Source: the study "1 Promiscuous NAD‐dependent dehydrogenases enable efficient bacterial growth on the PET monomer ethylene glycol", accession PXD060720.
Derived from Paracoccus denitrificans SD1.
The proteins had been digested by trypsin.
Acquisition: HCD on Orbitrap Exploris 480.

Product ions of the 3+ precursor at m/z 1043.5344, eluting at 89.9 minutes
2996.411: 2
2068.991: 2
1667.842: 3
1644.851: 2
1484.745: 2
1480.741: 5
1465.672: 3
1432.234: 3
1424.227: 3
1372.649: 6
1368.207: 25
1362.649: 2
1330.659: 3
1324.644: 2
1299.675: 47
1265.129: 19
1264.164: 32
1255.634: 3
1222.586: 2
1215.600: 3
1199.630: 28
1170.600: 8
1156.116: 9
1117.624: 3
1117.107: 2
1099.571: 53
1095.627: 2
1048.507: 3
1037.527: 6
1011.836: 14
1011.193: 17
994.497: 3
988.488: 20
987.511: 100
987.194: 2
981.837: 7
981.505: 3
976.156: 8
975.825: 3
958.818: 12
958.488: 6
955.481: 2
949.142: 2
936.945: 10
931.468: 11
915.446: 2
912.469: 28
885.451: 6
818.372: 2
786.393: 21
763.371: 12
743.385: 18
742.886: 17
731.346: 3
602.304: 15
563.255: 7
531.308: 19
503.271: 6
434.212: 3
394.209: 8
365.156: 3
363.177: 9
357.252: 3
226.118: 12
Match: PAPQHAESLPLFAGLDTGRPSAPATDWLGR
Probability correct: 0.90
Modifications: none
Chemical formula: C140H214N40O42
Calculated monoisotopic mass: 3127.5839 Da
Mass error: -0.8 ppm
Matched intensity: 72%
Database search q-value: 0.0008
Protein: Putative transcriptional regulator, MerR family (Pden_1864, A1B367)
Observed mass: 3127.581 Da
Ions assigned: y(28)^3 987.51 | y(21)^2 1099.57 | b(26)^2 1299.68 | y(24)^2 1264.16 | y(18)-17^2 912.47 | y(23)^2 1199.63 | y(26)^2 1368.21 | y(4) 531.31 | y(14)^2+i 743.39 | y(14)^2 742.89 | y(29)^3 1011.19 | b(6) 602.30 | internal PQ 226.12 | b(9) 931.47 | internal PQH 363.18 | b(23)^2 1156.12 | b(4) 394.21 | y(11) 1170.60 | internal PQHAE 563.26 | parent-18^3 1037.53 | y(17)^2 885.45 | y(28)^2 1480.74 | b(7) 731.35 | y(27)^2 1432.23 | y(24)-17^2 1255.63 | internal APQH 434.21 | y(19)^2 994.50 | y(14) 1484.75 | b(16) 1644.85 | b(8) 818.37